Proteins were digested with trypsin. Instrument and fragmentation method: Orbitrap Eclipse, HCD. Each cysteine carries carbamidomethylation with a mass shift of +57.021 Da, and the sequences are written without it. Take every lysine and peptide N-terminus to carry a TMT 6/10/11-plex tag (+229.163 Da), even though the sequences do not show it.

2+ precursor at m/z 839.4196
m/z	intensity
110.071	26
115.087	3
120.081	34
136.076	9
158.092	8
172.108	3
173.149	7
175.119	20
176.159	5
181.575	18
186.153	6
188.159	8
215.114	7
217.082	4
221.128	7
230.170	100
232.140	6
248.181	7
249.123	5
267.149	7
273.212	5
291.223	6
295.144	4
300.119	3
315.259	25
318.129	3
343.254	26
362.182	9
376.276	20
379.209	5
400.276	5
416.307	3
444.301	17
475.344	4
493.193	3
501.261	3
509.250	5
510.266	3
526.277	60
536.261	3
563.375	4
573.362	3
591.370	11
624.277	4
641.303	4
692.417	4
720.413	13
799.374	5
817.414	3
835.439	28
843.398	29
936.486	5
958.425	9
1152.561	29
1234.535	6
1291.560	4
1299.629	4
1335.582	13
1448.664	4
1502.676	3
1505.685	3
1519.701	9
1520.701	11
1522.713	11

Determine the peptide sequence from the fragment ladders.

The neutral mass calculated from the precursor m/z 839.4196 and charge 2+ is 1676.825 Da.

y ladder (C-terminus first), start = water + proton (19.018):
y1 175.119: +156.101 = R
y2 232.140: +57.021 = G
y3 379.209: +147.069 = F
y4 526.277: +147.068 = F
y5 641.303: +115.026 = D
y7 843.398: +202.095 = a gap that fits A + M, or T + T (order open)
y8 958.425: +115.027 = D
y10 1234.535: +276.110 = a gap that fits E + F (order open)
y11 1335.582: +101.047 = T
From the last y ion to the whole peptide (MH+): 342.25 = L/I with the terminal +229.16

The b ions, taken from the N-terminus, build up from a proton (1.007):
b1 343.254: +342.247 = L/I with the terminal +229.16
b2 444.301: +101.047 = T
b3 591.370: +147.069 = F
b4 720.413: +129.043 = E
b5 835.439: +115.026 = D
b6 936.486: +101.047 = T
b8 1152.561: +216.075 = a gap that fits D + T, or E + S (order open)
b9 1299.629: +147.068 = F
From: last b ion; to: whole peptide (MH+ - H2O); difference: 360.19 = a stretch that the mass alone does not identify

The complement of y 641.303 lies 101.05 from b 936.486: T

This spectrum was matched to LTFEDTTDFFGR, which has a computed mass of 1676.825 Da. The steps do not tell L from I, so the letters chosen there are not shown by the ladders.

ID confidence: 0.99
Peak identities: F immonium = 120.081, y1-NH3 = 158.092, y1 = 175.119, y2-NH3 = 215.114, internal DT = 217.082, internal TF-CO = 221.128, whole tag = 230.170, y2 = 232.140, internal TF = 249.123, internal FF-CO = 267.149, internal FF = 295.144, internal DTT-H2O = 300.119, a1 = 315.259, internal DTT = 318.129, b1 = 343.254, y3-NH3 = 362.182, y3 = 379.209, a2 = 416.307, b2 = 444.301, internal TFED = 493.193, y4-NH3 = 509.250, y4 = 526.277, a3 = 563.375, b3-H2O = 573.362, b3 = 591.370, y5-NH3 = 624.277, y5 = 641.303, a4 = 692.417, b4 = 720.413, b5 = 835.439, y7 = 843.398, b6 = 936.486, y8 = 958.425, b8 = 1152.561, y10 = 1234.535, b9 = 1299.629, y11 = 1335.582